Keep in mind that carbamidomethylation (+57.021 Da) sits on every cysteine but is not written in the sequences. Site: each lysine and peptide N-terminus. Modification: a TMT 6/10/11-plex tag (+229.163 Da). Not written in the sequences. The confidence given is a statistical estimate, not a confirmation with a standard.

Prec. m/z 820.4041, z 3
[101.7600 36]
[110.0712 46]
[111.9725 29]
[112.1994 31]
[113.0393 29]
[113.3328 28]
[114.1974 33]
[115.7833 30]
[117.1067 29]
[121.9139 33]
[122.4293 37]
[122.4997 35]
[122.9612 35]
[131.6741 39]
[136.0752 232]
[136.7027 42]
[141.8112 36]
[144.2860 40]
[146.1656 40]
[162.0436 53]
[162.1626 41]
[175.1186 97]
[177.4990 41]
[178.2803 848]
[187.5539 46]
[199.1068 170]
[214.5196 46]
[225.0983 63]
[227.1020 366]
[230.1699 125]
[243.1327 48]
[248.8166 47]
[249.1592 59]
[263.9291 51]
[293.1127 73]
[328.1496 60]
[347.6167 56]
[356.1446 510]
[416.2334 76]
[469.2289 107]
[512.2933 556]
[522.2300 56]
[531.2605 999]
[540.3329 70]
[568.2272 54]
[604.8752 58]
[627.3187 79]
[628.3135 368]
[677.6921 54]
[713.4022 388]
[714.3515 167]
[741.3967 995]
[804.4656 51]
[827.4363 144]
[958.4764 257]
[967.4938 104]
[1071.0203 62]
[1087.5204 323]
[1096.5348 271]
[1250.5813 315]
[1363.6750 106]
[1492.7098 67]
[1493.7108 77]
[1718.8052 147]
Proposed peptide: EGDPIPEELYEMLSDHSIR (0.99)
Formula: C104[13C]4H168N25[15N]O37S
Mass error: +0.6 ppm
Bond coverage: 14 of 18
Measured neutral mass: 2458.190 Da
Peptide ends: one end was not made by the enzyme
Explained peaks: imm. H 110.07, imm. Y 136.08, y1 175.12, internal PE-CO 199.11, internal HS 225.10, internal PE 227.10, cleaved tag 230.17, internal EL 243.13, internal YE 293.11, internal PEE 356.14, b2 416.23, internal IPEE 469.23, y4 512.29, b3 531.26, y5 627.32, b4 628.31, a5 713.40, y6 714.35, b5 741.40, y7 827.44, y8 958.48, b7 967.49, y9 1087.52, b8 1096.53, y10 1250.58, y11 1363.68, y12 1492.71, y12 M+1 1493.71, y14 1718.81

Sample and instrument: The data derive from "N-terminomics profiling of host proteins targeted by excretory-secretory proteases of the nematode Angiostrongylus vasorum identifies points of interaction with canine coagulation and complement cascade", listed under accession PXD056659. The study covers Canis lupus familiaris and Angiostrongylus vasorum. The study asks which canine blood proteins are cleaved by excretory/secretory proteins (ESP, containing proteases) of the nematode Angiostrongylus vasorum. Plasma and serum from 5 healthy dogs were incubated with ESP or PBS. N-terminal peptides were enriched by TAILS with TMT10plex labelling, so each run holds all 10 samples of one material, injected in technical triplicate. Recorded for this sample: material: serum; health: healthy; tmt channels: Angiostrongylus vasorum ESP-treated and PBS control, 5 dogs each; extract: post-polymer N-terminal peptides (TAILS). The peptides result from digestion with trypsin. Mass spectrometer Orbitrap Fusion Lumos, fragmentation HCD.